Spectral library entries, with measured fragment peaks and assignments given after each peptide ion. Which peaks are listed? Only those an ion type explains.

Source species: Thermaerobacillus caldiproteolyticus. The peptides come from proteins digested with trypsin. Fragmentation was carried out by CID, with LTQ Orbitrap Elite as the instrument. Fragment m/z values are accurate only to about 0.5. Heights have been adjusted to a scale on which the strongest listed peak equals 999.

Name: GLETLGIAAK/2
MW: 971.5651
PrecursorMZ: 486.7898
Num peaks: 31
143.2 57 a2
147.1 24 y1
171.0 94 b2
218.2 35 y2
289.1 209 y3
300.1 64 b3
401.1 111 b4
401.9 172 y8^2
442.3 40 y5-17
459.2 705 y5
460.2 52 y5 iso1
477.8 999 precursor-18^2
496.2 247 b5-18
497.2 28 b5-18 iso1
514.2 282 b5
515.2 30 b5 iso1
553.3 33 b6-18
571.3 83 b6
572.4 160 y6
573.4 24 y6 iso1
666.3 45 b7-18
673.4 379 y7
674.6 40 y7 iso1
684.4 131 b7
737.4 21 b8-18
755.5 115 b8
756.4 20 b8 iso1
802.5 468 y8
803.5 93 y8 iso1
826.4 97 b9
827.6 20 b9 iso1
Assignment confidence: 0.99

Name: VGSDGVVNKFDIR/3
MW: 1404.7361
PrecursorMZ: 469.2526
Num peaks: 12
157.0 118 b2
175.1 24 y1
288.1 676 y2
359.2 41 b4
515.2 33 b6
524.3 165 y9^2
560.0 525 b11^2
582.0 154 y10^2
625.5 851 y11^2
644.8 253 y12-18^2
653.9 999 y12^2
678.4 27 y5
Assignment confidence: 0.99

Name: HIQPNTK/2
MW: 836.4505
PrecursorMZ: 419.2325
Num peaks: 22
223.1 347 a2
248.1 29 y2
251.1 311 b2
361.2 230 b3-18
379.2 66 b3
380.1 20 b3 iso1
410.7 999 precursor-18^2
441.2 34 y4-18
459.3 164 y4
460.4 52 y4 iso1
569.3 165 y5-18
570.3 373 y5-17
571.3 104 y5-17 iso1
587.4 291 y5
588.4 71 y5 iso1
590.4 57 b5
591.5 15 b5 iso1
673.4 30 b6-18
691.4 56 b6
692.4 26 b6 iso1
700.4 210 y6
701.6 53 y6 iso1
Assignment confidence: 0.99

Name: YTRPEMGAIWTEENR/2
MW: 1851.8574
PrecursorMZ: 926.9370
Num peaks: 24
289.2 204 y2
418.2 196 y3
421.3 324 b3
647.3 313 b5
778.5 119 b6
817.3 185 b7-18 or y6-17
834.4 297 y6
918.2 999 precursor-18^2
947.5 157 y7
991.5 141 a9
1018.6 116 y8
1019.5 356 b9
1075.5 210 y9
1205.5 192 b10
1206.5 687 y10
1207.6 357 y10 iso1
1306.5 122 b11
1432.7 960 y12
1433.7 608 y12 iso1
1435.7 265 b12
1436.8 147 b12 iso1
1564.6 544 b13
1565.7 462 b13 iso1
1678.8 148 b14
Assignment confidence: 0.99